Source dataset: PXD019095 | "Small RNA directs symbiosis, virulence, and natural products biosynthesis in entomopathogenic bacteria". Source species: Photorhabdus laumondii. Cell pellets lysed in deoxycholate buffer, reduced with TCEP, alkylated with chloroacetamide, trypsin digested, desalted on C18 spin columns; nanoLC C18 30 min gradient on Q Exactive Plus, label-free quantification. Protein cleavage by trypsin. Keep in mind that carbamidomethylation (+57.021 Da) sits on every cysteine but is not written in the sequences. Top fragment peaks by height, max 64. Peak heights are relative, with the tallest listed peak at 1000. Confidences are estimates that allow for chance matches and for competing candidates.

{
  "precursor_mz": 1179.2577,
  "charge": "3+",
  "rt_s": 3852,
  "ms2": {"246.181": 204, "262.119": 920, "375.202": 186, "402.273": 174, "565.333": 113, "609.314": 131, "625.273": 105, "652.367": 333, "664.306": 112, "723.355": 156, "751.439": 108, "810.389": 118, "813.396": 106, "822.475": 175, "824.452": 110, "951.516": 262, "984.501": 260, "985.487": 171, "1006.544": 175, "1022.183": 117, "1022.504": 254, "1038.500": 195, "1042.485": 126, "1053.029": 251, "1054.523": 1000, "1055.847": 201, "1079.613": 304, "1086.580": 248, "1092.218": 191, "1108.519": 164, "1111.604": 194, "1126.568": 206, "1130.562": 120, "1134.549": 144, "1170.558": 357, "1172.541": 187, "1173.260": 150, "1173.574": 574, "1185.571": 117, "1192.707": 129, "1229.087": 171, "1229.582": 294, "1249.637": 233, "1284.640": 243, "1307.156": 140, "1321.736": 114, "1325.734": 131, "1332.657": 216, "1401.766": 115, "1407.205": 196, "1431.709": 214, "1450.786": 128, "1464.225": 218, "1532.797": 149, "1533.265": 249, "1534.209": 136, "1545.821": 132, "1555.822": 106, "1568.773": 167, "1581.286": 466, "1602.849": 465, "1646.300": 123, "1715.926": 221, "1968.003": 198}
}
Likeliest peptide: FNLPHNSLDFVFHGGSGSTAEEIKEAVSYGVVK
Certainty: 0.99
Modifications: none | Elemental formula: C160H239N41O50 | Precursor mass error: +2.6 ppm | Share of listed intensity explained: 68% | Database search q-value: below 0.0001 | Organism: Photorhabdus laumondii | Precursor neutral mass: 3534.751 Da
Explained peaks: y2 = 246.181; b2 = 262.119; b3 = 375.202; y4 = 402.273; y5 = 565.333; b5 = 609.314; y6 = 652.367; int PHNSLD = 664.306; b6 = 723.355; y7 = 751.439; b7 = 810.389; b14++ = 813.396; y8 = 822.475; y9 = 951.516; y20++ = 984.501; b9 = 1038.500; y21++ = 1053.029; y30+++ = 1054.523; y10 = 1079.613; y31+++ = 1092.218; y22++ = 1126.568; b22++ = 1172.541; parent-H2O+++ = 1173.260; parent-NH3+++ = 1173.574; b10 = 1185.571; y11 = 1192.707; b23++ = 1229.087; b23++ isotope = 1229.582; y24++ = 1249.637; b11 = 1284.640; y25++ = 1307.156; y12 = 1321.736; y27++ = 1407.205; b12 = 1431.709; y13 = 1450.786; y28++ = 1464.225; b13 = 1568.773; y30++ = 1581.286; y20 = 1968.003